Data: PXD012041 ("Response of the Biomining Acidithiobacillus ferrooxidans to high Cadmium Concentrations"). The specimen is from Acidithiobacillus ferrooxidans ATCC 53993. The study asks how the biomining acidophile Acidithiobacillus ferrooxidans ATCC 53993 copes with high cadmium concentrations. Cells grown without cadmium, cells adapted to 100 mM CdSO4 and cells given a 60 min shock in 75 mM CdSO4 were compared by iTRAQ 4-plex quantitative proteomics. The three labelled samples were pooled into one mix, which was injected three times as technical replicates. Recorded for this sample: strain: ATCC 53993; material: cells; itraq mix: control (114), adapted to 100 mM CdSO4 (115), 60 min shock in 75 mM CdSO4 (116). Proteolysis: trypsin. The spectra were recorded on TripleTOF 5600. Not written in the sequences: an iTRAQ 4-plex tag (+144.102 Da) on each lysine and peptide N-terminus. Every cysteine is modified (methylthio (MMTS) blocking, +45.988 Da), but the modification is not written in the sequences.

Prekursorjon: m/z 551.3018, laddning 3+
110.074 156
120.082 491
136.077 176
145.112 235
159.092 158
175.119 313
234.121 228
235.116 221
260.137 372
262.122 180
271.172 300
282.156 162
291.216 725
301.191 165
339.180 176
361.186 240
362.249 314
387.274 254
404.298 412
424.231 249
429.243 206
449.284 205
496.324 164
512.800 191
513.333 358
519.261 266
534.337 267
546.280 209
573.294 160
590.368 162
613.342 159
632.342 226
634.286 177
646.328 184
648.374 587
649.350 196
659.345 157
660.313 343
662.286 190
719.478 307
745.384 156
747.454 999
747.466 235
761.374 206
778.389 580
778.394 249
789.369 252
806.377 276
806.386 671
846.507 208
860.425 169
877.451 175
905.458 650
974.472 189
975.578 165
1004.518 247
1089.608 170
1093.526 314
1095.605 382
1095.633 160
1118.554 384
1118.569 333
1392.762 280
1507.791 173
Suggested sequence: DFRNEVVNFVLR
Reliability: 99%
PTMs: only the fixed ones; Elemental formula: C72[13C]3H118N21[15N]O20; Monoisotopic mass: 1650.8964 Da; Bond coverage: 9 of 11; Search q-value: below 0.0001; Observed mass: 1650.884 Da; Order not shown by the fragments: F2-R3, V10-L11
Fragment assignments:
110.074 156 [unknown]
120.082 491 [F immonium]
136.077 176 [unknown]
145.112 235 [unknown]
159.092 158 [unknown]
175.119 313 [y1]
234.121 228 [unknown]
235.116 221 [unknown]
260.137 372 [b1]
262.122 180 [unknown]
271.172 300 [y2-17]
282.156 162 [b3^2+]
291.216 725 [unknown]
301.191 165 [unknown]
339.180 176 [b4^2+]
361.186 240 [internal VNF]
362.249 314 [unknown]
387.274 254 [y3]
404.298 412 [unknown]
424.231 249 [unknown]
429.243 206 [unknown]
449.284 205 [unknown]
496.324 164 [unknown]
512.800 191 [unknown]
513.333 358 [unknown]
519.261 266 [unknown]
534.337 267 [y4]
546.280 209 [b3-17]
573.294 160 [unknown]
590.368 162 [unknown]
613.342 159 [unknown]
632.342 226 [unknown]
634.286 177 [unknown]
646.328 184 [unknown]
648.374 587 [y5]
649.350 196 [unknown]
659.345 157 [b4-18]
660.313 343 [b4-17]
662.286 190 [unknown]
719.478 307 [unknown]
745.384 156 [unknown]
747.454 999 [y6]
747.466 235 [unknown]
761.374 206 [unknown]
778.389 580 [unknown]
778.394 249 [a5]
789.369 252 [b5-17]
806.377 276 [unknown]
806.386 671 [b5]
846.507 208 [y7]
860.425 169 [unknown]
877.451 175 [unknown]
905.458 650 [b6]
974.472 189 [unknown]
975.578 165 [y8]
1004.518 247 [b7]
1089.608 170 [y9]
1093.526 314 [unknown]
1095.605 382 [unknown]
1095.633 160 [unknown]
1118.554 384 [unknown]
1118.569 333 [b8]
1392.762 280 [y11]
1507.791 173 [unknown]